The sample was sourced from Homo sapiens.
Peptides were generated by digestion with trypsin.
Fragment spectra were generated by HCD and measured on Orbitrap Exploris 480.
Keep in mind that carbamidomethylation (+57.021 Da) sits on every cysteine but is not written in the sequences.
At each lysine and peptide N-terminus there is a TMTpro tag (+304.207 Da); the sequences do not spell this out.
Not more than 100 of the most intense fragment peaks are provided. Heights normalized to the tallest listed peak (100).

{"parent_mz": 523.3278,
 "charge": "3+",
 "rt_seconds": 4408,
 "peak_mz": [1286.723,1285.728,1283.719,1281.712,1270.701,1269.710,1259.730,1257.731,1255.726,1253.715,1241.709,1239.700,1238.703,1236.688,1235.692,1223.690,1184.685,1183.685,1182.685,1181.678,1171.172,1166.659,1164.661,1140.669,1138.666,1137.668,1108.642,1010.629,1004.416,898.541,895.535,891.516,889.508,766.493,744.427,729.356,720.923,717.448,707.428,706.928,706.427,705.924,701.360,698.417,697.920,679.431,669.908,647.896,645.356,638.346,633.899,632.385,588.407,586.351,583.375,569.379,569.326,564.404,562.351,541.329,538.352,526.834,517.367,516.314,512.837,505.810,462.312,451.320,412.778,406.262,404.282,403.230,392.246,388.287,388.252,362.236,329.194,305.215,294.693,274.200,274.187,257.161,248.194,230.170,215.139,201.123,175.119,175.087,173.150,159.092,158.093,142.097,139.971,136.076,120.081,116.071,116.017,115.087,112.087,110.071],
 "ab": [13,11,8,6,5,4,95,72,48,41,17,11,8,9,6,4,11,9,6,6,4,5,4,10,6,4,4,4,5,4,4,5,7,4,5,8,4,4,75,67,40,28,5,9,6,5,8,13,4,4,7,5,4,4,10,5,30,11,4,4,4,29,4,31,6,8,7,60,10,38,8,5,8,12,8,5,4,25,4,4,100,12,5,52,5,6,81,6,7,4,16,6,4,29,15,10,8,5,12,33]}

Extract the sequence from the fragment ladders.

The precursor appears at m/z 523.3278 with charge 3+; its neutral mass is 1566.962 Da.

y fragments, read from the C-terminus, starting with one water and one proton (19.018):
y1 175.119: +156.101 = R
y2 274.187: +99.068 = V
y3 403.230: +129.043 = E
y4 516.314: +113.084 = L/I
y5 645.356: +129.042 = E
y6 744.427: +99.071 = V
Between the last y ion and the whole peptide (MH+): 823.54 = tentatively K(+304.21) + S, after taking off the terminal +304.21, order unknown

Together the steps give [823.54 Da]VELEVR, with each open stretch written as its mass. Each L may be isoleucine.

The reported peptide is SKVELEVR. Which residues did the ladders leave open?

[TMTpro]-SK[TMTpro] accounts for the 823.54 gap (calc. 823.541).
The peptide's calculated mass is 1566.959 Da.

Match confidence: secure
What each peak is: imm R-NH3 112.087 | y1-NH3 158.093 | y1 175.119 | y2-NH3 257.161 | y2 274.187 | tag ion 305.215 | b1 392.246 | y3 403.230 | b2(2+) 412.778 | b3(2+) 462.312 | y4 516.314 | b4(2+) 526.834 | b5(2+) 583.375 | y5 645.356 | b6(2+) 647.896 | y6 744.427